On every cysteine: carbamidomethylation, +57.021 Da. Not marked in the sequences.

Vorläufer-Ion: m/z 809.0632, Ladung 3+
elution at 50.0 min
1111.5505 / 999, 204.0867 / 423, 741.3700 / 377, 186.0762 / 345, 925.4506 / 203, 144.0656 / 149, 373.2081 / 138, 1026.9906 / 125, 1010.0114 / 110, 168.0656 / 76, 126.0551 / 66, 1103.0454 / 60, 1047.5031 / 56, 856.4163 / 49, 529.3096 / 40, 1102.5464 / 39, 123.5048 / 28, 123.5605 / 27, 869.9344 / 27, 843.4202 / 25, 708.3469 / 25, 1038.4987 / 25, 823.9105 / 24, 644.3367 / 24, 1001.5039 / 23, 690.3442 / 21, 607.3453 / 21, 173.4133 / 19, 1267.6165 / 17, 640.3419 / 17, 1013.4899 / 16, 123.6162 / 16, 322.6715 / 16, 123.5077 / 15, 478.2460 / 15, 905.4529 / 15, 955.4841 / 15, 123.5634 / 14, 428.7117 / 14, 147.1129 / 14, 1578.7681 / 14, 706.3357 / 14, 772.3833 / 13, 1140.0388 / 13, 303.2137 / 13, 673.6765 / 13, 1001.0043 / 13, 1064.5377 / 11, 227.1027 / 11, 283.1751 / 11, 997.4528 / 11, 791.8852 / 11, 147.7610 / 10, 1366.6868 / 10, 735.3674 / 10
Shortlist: {"RVPS[+203.0794]EAPPT[+203.0794]EVPDRDPEK": 0.35}
Precursor neutral mass: 2424.168 Da
Fragment annotation: {"147.1129": "y1", "373.2081": "y3", "644.3367": "y5", "322.6715": "y5^2", "856.4163": "y7", "428.7117": "y7^2", "955.4841": "y8", "478.2460": "y8^2", "791.8852": "y12^2", "772.3833": "b5", "843.4202": "b6", "1026.9906": "b15^2", "1140.0388": "b17^2"}

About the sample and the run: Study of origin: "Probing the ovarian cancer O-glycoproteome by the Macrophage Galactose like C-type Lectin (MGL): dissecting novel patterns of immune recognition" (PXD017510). The sample analysed here came from Homo sapiens. The study probes the ovarian cancer O-glycoproteome for Tn-carrying glycopeptides that bind the dendritic cell lectin MGL, using lectin weak affinity chromatography with MGL or VVA on glycoengineered ovarian cancer cells (COSMC knockout SimpleCells) and tumor tissues. These runs are VVA-enriched glycopeptides from total cell lysate or secretome of two ovarian cancer cell lines. Protease: trypsin. Setup: Orbitrap Fusion, HCD.